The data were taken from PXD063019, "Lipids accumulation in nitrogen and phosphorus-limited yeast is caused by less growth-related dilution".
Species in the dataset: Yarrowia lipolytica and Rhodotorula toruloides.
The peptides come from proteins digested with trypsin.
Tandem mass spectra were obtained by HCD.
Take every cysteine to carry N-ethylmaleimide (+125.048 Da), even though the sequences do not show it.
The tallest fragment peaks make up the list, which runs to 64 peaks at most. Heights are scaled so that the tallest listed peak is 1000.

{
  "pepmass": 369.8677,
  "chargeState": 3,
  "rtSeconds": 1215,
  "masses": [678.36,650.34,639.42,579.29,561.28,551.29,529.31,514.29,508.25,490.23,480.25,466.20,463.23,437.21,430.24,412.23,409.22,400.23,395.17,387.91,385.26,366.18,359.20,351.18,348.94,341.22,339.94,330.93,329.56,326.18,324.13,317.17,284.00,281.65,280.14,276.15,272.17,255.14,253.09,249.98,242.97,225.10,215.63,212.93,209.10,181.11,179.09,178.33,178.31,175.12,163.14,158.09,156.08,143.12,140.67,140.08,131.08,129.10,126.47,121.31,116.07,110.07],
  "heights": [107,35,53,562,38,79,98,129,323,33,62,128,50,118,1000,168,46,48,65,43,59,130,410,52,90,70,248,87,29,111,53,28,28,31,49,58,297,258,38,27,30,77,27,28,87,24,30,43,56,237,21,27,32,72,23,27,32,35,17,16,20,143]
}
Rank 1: LDHAAAVASPR [0.99]
Formula: C47H78N16O15; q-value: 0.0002; Observed mass: 1106.581 Da
Fragment assignments: 175.12 (y1), 272.17 (y2), 359.20 (y3), 430.24 (y4), 529.31 (y5), 366.18 (b3), 437.21 (b4), 508.25 (b5), 579.29 (b6), 678.36 (b7), 158.09 (y1-NH3), 255.14 (y2-NH3), 412.23 (y4-H2O), 561.28 (b6-H2O), 409.22 (a4), 480.25 (a5), 551.29 (a6), 181.11 (int. HA-CO), 209.10 (int. HA), 225.10 (int. DH-CO), 253.09 (int. DH), 280.14 (int. HAA), 324.13 (int. DHA), 351.18 (int. HAAA), 395.17 (int. DHAA), 110.07 (imm(H))